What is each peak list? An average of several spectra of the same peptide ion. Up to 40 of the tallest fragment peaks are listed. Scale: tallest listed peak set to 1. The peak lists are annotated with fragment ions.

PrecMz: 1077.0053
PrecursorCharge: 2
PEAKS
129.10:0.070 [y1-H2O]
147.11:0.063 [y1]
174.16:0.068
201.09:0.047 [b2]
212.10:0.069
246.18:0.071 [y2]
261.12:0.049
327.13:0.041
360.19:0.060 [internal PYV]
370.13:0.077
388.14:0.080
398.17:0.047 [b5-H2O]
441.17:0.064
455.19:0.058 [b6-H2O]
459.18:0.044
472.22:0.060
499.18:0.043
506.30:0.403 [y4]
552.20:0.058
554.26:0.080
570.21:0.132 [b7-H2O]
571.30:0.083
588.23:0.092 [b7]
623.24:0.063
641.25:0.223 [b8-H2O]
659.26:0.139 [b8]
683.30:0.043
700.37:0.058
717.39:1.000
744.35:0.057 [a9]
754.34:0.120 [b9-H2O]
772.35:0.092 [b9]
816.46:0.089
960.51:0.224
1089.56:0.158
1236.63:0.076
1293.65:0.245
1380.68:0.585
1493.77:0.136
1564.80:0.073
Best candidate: AEGGTGDAISGFEGSVPN(+0.98)PYVK
Confidence: 90%
Other candidates: n/a
Mods: deamidation on N18 | Chemical formula: C94H141N23O35 | Calculated mass: 2151.9960 Da | Share of listed intensity explained: 32% | Bond coverage: 7 of 21 | Protein: 6-phospho-beta-glucosidase BglA (bglA, Q46829) | Protein's organism: Escherichia coli | Order not shown by the fragments: A1-E2, G3-D7, S10-N18, P19-Y20

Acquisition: Taxonomy: Escherichia coli. Fragmented by HCD.